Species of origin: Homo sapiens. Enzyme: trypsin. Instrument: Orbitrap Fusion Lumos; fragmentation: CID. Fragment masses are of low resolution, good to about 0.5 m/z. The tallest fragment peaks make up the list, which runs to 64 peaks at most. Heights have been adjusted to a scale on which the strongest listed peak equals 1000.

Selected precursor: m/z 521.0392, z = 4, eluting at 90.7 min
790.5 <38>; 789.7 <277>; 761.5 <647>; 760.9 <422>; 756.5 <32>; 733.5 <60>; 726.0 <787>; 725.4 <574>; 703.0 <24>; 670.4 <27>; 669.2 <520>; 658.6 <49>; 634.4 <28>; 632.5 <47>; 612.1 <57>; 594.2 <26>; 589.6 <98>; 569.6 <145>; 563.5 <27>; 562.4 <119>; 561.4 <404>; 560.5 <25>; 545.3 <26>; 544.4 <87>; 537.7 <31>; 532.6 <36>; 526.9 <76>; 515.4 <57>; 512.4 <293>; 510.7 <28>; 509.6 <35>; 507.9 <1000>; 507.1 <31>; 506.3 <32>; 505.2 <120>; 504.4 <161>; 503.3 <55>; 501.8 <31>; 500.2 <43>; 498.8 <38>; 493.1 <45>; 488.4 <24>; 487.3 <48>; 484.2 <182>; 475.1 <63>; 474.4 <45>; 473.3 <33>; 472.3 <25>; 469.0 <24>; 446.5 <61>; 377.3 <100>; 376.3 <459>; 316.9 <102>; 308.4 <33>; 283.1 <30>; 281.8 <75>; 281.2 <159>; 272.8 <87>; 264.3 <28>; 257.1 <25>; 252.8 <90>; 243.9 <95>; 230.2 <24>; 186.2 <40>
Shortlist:
#1 (+229.16)-EQLQDLHDQIAGQK(+229.16)	99%
Theoretical neutral mass: 2080.1319 Da; Explained intensity: 42%; Bonds covered: 5 of 13; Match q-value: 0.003; From protein: Golgin subfamily A member 5 (GOLGA5, Q8TBA6); Protein's organism: Homo sapiens; Residues the ladder does not order: E1-Q9
Labelled peaks:
790.5 <38> (?); 789.7 <277> (b12++); 761.5 <647> (?); 760.9 <422> (b11++); 756.5 <32> (?); 733.5 <60> (?); 726.0 <787> (?); 725.4 <574> (b10++); 703.0 <24> (?); 670.4 <27> (?); 669.2 <520> (b9++); 658.6 <49> (?); 634.4 <28> (?); 632.5 <47> (y4+); 612.1 <57> (?); 594.2 <26> (?); 589.6 <98> (?); 569.6 <145> (?); 563.5 <27> (?); 562.4 <119> (y3+ isotope); 561.4 <404> (y3+); 560.5 <25> (?); 545.3 <26> (y3-NH3+ isotope); 544.4 <87> (y3-NH3+); 537.7 <31> (?); 532.6 <36> (?); 526.9 <76> (?); 515.4 <57> (?); 512.4 <293> (?); 510.7 <28> (?); 509.6 <35> (?); 507.9 <1000> (?); 507.1 <31> (?); 506.3 <32> (?); 505.2 <120> (?); 504.4 <161> (y2+); 503.3 <55> (?); 501.8 <31> (?); 500.2 <43> (?); 498.8 <38> (?); 493.1 <45> (?); 488.4 <24> (?); 487.3 <48> (?); 484.2 <182> (?); 475.1 <63> (?); 474.4 <45> (?); 473.3 <33> (?); 472.3 <25> (?); 469.0 <24> (?); 446.5 <61> (?); 377.3 <100> (y1+ isotope); 376.3 <459> (y1+); 316.9 <102> (y4++); 308.4 <33> (?); 283.1 <30> (?); 281.8 <75> (?); 281.2 <159> (y3++); 272.8 <87> (?); 264.3 <28> (?); 257.1 <25> (?); 252.8 <90> (y2++); 243.9 <95> (?); 230.2 <24> (?); 186.2 <40> (?)